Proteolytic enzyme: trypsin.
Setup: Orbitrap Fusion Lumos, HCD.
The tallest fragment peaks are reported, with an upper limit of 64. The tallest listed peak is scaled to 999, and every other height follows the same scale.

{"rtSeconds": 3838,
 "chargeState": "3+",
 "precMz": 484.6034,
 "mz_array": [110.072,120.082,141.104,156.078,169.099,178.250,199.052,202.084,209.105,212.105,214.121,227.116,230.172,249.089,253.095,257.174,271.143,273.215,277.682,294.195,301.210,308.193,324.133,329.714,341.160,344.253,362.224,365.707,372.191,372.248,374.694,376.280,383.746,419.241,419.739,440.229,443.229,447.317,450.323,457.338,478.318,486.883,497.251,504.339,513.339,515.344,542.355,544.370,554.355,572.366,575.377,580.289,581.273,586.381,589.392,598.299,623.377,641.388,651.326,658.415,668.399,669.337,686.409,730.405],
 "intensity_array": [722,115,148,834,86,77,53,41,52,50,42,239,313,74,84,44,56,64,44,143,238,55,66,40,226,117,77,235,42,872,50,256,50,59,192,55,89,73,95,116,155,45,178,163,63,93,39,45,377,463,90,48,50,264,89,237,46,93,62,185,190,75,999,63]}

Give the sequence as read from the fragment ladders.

In neutral form, the 3+ precursor at m/z 484.6034 has a mass of 1450.788 Da.

y ions in order from the C-terminus, measured from water plus a proton (19.018):
y1 156.078: +137.060 = H
y2 227.116: +71.038 = A
y3 341.160: +114.044 = N
y4 440.229: +99.069 = V
y5 497.251: +57.022 = G
y6 598.299: +101.048 = T
y7 669.337: +71.038 = A
Gap from the last y ion to MH+: 782.46 = residues not identified by this step

b series, read from the N-terminus, beginning at a proton (1.007):
b1 301.210: +300.203 = A with the terminal +229.16
b2 372.248: +71.038 = A
b4 572.366: +200.118 = a gap, perhaps L/I + S, or T + V
b5 686.409: +114.043 = N

b 686.409 plus y 669.337 differs from the neutral mass plus two protons by 97.06 = P

Together the steps give (tmt)-AA[200.118]NPATGVNAH, with each open stretch written as its mass.

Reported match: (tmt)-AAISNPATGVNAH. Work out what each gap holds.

200.118 = IS (calculated 200.116)
The whole peptide comes to 1450.773 Da, against 1450.788 measured.

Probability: 99%
Interpreted peaks:
immonium H 110.072
internal-PA-CO 141.104
y1 156.078
internal-PA 169.099
internal-SN 202.084
y2-H2O 209.105
y4-NH3++ 212.105
internal-VN 214.121
y2 227.116
whole tag 230.172
internal-GVN 271.143
a1 273.215
b1 301.210
y3-NH3 324.133
y3 341.160
a2 344.253
internal-TGVN 372.191
b2 372.248
y8-H2O++ 374.694
y4 440.229
a3 457.338
y5 497.251
a4 544.370
b4-H2O 554.355
b4 572.366
y6-H2O 580.289
y6-NH3 581.273
y6 598.299
y7-H2O 651.326
a5 658.415
b5-H2O 668.399
y7 669.337
b5 686.409